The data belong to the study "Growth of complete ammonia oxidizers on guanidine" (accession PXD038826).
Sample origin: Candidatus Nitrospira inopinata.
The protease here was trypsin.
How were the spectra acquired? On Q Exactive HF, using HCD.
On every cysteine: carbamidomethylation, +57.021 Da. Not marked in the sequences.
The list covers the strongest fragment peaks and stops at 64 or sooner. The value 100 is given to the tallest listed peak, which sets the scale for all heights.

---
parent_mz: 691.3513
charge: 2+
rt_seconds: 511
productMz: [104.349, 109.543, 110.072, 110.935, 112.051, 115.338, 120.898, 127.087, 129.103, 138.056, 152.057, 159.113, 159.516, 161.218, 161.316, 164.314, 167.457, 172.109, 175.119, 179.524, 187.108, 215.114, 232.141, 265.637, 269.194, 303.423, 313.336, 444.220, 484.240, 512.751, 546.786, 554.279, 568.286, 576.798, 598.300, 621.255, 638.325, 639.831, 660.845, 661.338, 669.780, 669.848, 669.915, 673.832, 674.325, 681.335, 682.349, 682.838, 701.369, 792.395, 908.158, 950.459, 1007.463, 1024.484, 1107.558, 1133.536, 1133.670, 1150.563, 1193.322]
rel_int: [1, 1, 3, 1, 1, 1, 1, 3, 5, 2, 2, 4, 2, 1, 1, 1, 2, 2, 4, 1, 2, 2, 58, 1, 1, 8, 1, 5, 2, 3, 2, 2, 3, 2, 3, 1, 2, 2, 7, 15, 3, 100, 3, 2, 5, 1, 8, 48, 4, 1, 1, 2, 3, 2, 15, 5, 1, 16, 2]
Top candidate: SVK(carb)GHETRPDGR (prob. 80%) or (carb)-SVKGHETRPDGR (prob. 5%)
Too few site-determining ions to place the modification firmly.
Measured neutral mass: 1380.688 Da
Assignments (best match):
m/z 175.119: y1 +R
m/z 232.141: y2 +G
m/z 444.220: y4 +PD
m/z 701.369: y6 +TR
m/z 484.240: y8^2 +HE
m/z 1024.484: y9 +G
m/z 512.751: y9^2
m/z 598.300: y10^2 +K(carb)
m/z 187.108: b2 +SV
m/z 681.335: b6
m/z 1150.563: b10
m/z 215.114: y2-NH3
m/z 1007.463: y9-NH3
m/z 1133.536: b10-NH3
m/z 159.113: a2
m/z 682.349: parent-H2O^2
m/z 682.838: parent-NH3^2
m/z 110.072: imm(H)